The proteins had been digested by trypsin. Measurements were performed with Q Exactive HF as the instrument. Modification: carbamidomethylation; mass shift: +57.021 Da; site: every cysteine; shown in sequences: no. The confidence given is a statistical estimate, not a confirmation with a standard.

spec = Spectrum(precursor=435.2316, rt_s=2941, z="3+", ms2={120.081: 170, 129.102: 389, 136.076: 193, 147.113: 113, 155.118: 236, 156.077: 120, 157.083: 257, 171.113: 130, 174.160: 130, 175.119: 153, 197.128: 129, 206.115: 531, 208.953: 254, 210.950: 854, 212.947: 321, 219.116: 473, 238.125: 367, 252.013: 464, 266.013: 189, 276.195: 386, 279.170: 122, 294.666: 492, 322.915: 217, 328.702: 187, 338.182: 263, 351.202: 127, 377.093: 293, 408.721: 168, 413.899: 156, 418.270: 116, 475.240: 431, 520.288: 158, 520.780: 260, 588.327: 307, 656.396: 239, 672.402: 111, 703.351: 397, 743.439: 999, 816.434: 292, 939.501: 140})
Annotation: [(136.076, "immonium Y"), (175.119, "y(1)"), (219.116, "a(2)"), (238.125, "y(3)²⁺"), (294.666, "y(4)²⁺"), (338.182, "y(2)"), (408.721, "y(6)²⁺"), (413.899, "prec-CH4SO³⁺"), (475.240, "y(3)"), (520.288, "y(8)-H2O²⁺"), (520.780, "y(8)-NH3²⁺"), (588.327, "y(4)"), (703.351, "y(5)"), (816.434, "y(6)")]
Leading candidate: M[Oxidation]VQLLDIHYR
Probability correct: 99%
Elemental formula: C58H94N16O16S; Monoisotopic mass: 1302.6754 Da; Error: -1.9 ppm; Intensity explained: 36%; Backbone bonds with an ion: 6 of 9; Order taken from the database: M1-L4